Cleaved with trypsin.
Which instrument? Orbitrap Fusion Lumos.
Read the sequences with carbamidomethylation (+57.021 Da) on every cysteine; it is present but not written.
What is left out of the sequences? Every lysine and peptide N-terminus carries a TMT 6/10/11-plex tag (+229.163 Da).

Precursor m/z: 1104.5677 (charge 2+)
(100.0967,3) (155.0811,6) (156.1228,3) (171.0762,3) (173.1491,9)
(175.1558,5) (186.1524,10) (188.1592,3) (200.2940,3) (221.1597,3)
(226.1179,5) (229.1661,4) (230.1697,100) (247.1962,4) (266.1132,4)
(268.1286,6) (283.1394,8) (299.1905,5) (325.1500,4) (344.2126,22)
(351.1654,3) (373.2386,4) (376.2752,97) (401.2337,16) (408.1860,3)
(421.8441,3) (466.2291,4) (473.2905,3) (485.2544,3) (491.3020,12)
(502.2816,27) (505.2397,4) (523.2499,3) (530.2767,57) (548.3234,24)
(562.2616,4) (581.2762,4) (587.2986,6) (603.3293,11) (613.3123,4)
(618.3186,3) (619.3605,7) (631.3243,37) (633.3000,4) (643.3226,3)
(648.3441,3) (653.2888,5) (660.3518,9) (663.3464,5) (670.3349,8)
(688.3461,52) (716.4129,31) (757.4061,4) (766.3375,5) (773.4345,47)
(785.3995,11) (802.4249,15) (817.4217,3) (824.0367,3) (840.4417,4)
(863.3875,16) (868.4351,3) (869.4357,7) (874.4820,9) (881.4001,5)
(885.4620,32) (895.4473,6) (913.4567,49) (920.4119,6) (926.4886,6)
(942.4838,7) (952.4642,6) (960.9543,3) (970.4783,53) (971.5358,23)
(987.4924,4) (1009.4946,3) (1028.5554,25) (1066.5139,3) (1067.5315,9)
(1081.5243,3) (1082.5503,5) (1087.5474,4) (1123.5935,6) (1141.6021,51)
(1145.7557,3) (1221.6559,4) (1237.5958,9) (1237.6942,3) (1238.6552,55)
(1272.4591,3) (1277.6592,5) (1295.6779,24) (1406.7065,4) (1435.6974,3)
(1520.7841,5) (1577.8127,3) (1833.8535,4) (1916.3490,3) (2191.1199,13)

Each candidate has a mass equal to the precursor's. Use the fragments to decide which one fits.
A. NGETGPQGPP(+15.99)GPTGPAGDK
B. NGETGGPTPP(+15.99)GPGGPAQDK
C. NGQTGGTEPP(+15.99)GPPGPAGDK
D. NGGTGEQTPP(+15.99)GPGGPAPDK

Answer: A, NGETGPQGPP(+15.99)GPTGPAGDK.

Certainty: probable, 90%
Peak annotations:
mz,ion
155.0811,internal GP
171.0762,internal P(+15.99)G
226.1179,internal PQ
230.1697,intact tag
268.1286,internal GPP(+15.99)
283.1394,internal GPQ
325.1500,internal GPP(+15.99)G
344.2126,b1
373.2386,a2
376.2752,y1
401.2337,b2
466.2291,internal PP(+15.99)GPT
473.2905,y2-H2O
491.3020,y2
502.2816,a3
523.2499,internal PP(+15.99)GPTG
530.2767,b3
548.3234,y3
603.3293,a4
613.3123,b4-H2O
619.3605,y4
631.3243,b4
648.3441,y12++
660.3518,a5
670.3349,b5-H2O
688.3461,b5
716.4129,y5
757.4061,a6
773.4345,y6
785.3995,b6
874.4820,y7
885.4620,a7
895.4473,b7-H2O
913.4567,b7
942.4838,a8
952.4642,b8-H2O
970.4783,b8
971.5358,y8
1028.5554,y9
1067.5315,b9
1123.5935,y10-H2O
1141.6021,y10
1237.5958,b11
1238.6552,y11
1277.6592,y12-H2O
1295.6779,y12
1406.7065,y13-NH3
1435.6974,b13
1520.7841,y14
1577.8127,y15